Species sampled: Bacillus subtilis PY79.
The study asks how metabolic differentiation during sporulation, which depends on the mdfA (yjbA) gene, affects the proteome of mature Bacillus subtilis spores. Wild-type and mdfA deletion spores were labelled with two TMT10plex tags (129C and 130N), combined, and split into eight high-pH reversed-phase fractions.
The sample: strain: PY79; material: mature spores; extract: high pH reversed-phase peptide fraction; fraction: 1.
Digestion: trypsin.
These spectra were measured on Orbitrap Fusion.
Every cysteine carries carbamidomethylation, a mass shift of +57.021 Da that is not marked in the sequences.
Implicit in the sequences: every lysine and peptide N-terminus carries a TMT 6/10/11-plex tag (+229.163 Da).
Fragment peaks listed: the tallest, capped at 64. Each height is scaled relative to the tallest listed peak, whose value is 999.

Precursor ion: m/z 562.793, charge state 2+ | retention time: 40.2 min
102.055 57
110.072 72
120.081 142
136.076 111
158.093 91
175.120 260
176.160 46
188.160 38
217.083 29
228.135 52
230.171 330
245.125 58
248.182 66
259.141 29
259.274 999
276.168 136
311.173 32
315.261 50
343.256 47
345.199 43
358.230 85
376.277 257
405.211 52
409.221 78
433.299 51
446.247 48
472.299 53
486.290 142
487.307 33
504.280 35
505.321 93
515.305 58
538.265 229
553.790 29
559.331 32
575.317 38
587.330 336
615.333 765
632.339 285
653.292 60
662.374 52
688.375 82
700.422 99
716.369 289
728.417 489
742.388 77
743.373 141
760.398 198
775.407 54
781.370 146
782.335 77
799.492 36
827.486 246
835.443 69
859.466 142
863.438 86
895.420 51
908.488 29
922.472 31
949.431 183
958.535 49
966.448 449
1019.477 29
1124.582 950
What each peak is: 175.12 = y1 | 409.22 = y3 | 538.27 = y4 | 653.29 = y5 | 782.34 = y6 | 343.26 = b1 | 472.30 = b2 | 587.33 = b3 | 716.37 = b4 | 863.44 = b5 | 158.09 = y1-NH3 | 245.13 = y2-NH3 | 315.26 = a1 | 559.33 = a3 | 688.38 = a4 | 835.44 = a5 | 553.79 = parent-H2O²⁺ | 1124.58 = parent | 102.06 = Imm-E | 120.08 = Imm-F | 230.17 = tag ion
Peptide call: IEDEFSR - 99%
Chemical formula: C46[13C]4H78N11[15N]O17 | Calculated mass: 1123.5712 Da | Matched intensity: 36% | Cleavages seen: 6 of 6 | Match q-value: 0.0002 | Protein match: TPR repeat-containing protein YpiA (ypiA, P54389) | Position in protein: 417-423 | Taxon: Bacillus subtilis | Observed mass: 1123.571 Da